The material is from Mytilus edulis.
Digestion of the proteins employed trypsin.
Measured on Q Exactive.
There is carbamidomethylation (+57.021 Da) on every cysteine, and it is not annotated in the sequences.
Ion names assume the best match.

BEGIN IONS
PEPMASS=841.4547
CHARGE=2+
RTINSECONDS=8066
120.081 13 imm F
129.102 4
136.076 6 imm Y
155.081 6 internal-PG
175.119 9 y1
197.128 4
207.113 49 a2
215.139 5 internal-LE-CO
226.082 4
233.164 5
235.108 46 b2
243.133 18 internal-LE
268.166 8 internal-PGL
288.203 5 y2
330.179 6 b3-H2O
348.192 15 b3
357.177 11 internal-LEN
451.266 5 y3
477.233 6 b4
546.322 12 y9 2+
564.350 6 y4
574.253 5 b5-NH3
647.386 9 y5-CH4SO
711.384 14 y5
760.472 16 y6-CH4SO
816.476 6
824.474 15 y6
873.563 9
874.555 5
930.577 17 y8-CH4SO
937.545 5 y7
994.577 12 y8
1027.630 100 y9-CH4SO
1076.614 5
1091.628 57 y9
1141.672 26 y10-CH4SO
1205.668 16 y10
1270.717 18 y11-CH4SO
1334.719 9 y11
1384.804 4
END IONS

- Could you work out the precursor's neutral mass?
  1680.895 Da [(m/z − 1.00728) × 2].

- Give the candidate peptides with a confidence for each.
  SFLENPGLIM[Oxidation]LYLR - 99%

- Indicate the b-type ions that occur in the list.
  b2, b3 and b4.

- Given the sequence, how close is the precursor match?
  Computed m/z 841.4527, giving +2.3 ppm error.